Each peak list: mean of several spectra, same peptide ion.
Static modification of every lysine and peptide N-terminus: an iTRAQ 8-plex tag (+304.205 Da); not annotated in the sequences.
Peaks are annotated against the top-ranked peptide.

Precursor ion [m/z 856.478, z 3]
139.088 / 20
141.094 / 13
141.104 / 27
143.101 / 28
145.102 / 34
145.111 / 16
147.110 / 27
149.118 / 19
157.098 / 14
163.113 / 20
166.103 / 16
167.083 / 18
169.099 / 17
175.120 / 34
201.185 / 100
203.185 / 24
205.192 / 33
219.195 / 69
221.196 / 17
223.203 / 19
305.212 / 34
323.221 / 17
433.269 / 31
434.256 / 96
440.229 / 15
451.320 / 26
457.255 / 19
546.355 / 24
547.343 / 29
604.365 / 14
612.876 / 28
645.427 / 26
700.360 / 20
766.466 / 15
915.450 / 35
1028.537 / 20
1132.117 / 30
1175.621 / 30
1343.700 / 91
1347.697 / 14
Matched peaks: 175.120 -> y1 +R; 457.255 -> y4 +GPQ; 700.360 -> y6 +GW; 915.450 -> y8 +SQ; 1028.537 -> y9 +I; 1175.621 -> y10 +F; 1343.700 -> y12 +PA; 434.256 -> b1 +E; 547.343 -> b2 +I; 604.365 -> b3 +G; 612.876 -> b6^2 +STK; 440.229 -> y4-NH3; 305.212 -> intact tag
Matches:
1. EIGSTKPAFISQGWGPQR (confident)
Mods: only the fixed ones | Share of listed intensity explained: 39% | Protein match: Dimethyl sulfoxide reductase DmsA (dmsA, P18775) | Organism: Escherichia coli | Residues the ladder does not order: S4-K6, P7-A8, S11-Q12, G13-W14, G15-Q17

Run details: This sample is of Escherichia coli origin. The data were collected using HCD fragmentation.